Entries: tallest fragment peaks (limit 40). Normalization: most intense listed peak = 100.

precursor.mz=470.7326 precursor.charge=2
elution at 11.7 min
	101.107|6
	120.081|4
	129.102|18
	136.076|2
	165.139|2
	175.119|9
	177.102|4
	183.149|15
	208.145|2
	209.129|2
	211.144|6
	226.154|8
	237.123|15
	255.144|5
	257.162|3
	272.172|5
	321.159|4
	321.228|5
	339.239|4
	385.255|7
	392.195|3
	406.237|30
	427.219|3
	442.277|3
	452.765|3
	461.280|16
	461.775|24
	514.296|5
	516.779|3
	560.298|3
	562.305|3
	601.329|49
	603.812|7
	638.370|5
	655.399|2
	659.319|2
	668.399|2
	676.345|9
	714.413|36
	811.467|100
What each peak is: 321.159 = y2, 392.195 = y3, 562.305 = y5, 676.345 = y6, 129.102 = y1-H2O, 659.319 = y6-NH3, 237.123 = a2, 101.107 = imm(K), 136.076 = imm(Y)
Top hit: TYNGLAC(pam)K
Confidence: 0.40

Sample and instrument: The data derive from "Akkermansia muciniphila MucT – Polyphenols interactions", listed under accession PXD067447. Taxon: Akkermansia muciniphila ATCC BAA-835. Recorded for this sample: strain: MucT (ATCC BAA-835); material: cells; medium: basal medium; treatment: vehicle control; time: 21 h. Peptides were produced with trypsin as the protease. Spectra from Orbitrap Exploris 480, fragmentation method HCD.